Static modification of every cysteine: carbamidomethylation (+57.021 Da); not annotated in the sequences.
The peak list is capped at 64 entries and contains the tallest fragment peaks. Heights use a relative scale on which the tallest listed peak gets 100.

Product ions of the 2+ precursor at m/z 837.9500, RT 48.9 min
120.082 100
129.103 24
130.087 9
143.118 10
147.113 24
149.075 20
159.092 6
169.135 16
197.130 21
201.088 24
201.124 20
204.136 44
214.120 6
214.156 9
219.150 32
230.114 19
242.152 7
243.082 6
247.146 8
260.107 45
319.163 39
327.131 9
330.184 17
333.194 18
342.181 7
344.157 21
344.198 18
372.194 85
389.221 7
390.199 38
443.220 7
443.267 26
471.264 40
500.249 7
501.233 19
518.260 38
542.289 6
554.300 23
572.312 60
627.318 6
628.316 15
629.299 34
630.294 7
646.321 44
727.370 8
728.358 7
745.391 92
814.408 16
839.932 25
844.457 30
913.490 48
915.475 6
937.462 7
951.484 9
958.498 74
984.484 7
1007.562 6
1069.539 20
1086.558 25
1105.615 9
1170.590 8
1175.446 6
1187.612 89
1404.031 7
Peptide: QLFVTQNVVQQAN[+0.9840]GK
Assignment confidence: confident
Modifications: deamidation on N13
Formula: C73H119N21O24
Error: +7.0 ppm
Explained intensity: 74%
Source protein: Cell division cycle protein 20 homolog B (CDC20B, Q86Y33)
Protein's organism: Homo sapiens
Residues the ladder does not order: Q1-L2
Identified fragments:
| m/z | ion |
|---|---|
| 120.08 | imm F |
| 129.10 | y_1-H2O+ |
| 130.09 | y_1-NH3+ |
| 147.11 | y_1+ |
| 201.12 | int VT |
| 204.14 | y_2+ |
| 214.12 | int NV |
| 214.16 | a_2+ |
| 219.15 | int FV-CO |
| 230.11 | int TQ |
| 242.15 | b_2+ |
| 247.15 | int FV |
| 319.16 | y_3+ |
| 342.18 | int QNV |
| 344.16 | int TQN |
| 372.19 | b_3-NH3+ |
| 389.22 | b_3+ |
| 390.20 | y_4+ |
| 471.26 | b_4-NH3+ |
| 501.23 | y_5-NH3+ |
| 518.26 | y_5+ |
| 572.31 | b_5-NH3+ |
| 629.30 | y_6-NH3+ |
| 646.32 | y_6+ |
| 728.36 | y_7-NH3+ |
| 745.39 | y_7+ |
| 814.41 | b_7-NH3+ |
| 844.46 | y_8+ |
| 913.49 | b_8-NH3+ |
| 958.50 | y_9+ |
| 1069.54 | y_10-NH3+ |
| 1086.56 | y_10+ |
| 1170.59 | y_11-NH3+ |
| 1187.61 | y_11+ |

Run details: This sample is of Homo sapiens origin. Digested with trypsin. Precursors were fragmented using HCD.